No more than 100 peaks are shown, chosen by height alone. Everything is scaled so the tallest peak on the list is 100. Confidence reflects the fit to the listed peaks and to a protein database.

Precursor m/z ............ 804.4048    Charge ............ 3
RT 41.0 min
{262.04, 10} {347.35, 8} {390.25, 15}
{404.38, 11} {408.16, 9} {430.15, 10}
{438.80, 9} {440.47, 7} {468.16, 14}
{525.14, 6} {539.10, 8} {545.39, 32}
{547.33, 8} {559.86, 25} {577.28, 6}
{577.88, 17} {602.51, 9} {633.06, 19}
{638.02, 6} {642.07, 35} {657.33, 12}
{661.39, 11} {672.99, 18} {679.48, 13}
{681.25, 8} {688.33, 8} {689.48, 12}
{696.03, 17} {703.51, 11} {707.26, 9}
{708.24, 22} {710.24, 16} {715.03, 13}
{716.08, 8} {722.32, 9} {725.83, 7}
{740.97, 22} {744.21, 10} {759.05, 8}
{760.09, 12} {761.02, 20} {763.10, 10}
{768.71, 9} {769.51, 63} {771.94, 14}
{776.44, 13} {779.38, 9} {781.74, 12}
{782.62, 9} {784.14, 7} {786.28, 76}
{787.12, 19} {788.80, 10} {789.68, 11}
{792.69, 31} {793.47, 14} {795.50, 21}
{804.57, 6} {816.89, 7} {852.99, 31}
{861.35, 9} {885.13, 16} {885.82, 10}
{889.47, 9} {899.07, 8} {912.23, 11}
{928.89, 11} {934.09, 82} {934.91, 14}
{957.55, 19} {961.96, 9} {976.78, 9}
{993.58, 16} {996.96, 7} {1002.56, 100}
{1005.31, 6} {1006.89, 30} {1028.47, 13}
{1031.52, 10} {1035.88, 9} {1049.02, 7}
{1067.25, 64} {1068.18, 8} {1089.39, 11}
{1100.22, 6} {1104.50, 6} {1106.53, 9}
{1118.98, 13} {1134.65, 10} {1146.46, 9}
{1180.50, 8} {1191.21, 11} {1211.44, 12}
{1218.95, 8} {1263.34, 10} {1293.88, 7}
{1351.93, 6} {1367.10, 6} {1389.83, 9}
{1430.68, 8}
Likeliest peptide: KAVPFIEGYLNGETIAYHEPY
Assignment confidence: 0.99
Mods: none; Theoretical neutral mass: 2410.1845 Da; Explained intensity: 27%; Specificity: one end was not made by the enzyme
Fragment ions: y3 at 408.16, y4 at 545.39, y5 at 708.24, y6 at 779.38, y8 at 993.58, y11 at 1293.88, b10^2+ at 559.86, b13^2+ at 710.24, b15^2+ at 816.89, b17^2+ at 934.09, b18^2+ at 1002.56, b19^2+ at 1067.25, y9-H2O at 1104.50, y3-H2O or y6^2+ at 390.25, y19^2+ or b20-H2O^2+ at 1106.53

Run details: Organisms in this study: Acetobacterium wieringae and Anaerotignum neopropionicum DSM 3847. Recorded for this sample: strain: Acetobacterium wieringae strain JM + Anaerotignum neopropionicum DSM 3847; material: cell pellet; treatment: carbon monoxide with 20 mM acetate; medium: basal medium with 1 mM formate, 0.1 g/L yeast extract, 20 mM acetate, CO/N2/CO2 (50:30:20) headspace; time: day 4; extract: SDS lysate, in-gel trypsin digest; fraction: gel slice 1. The proteins underwent trypsin digestion. How were the spectra acquired? On LTQ Orbitrap, using CID. The fragment scans are low resolution (about ±0.5 m/z).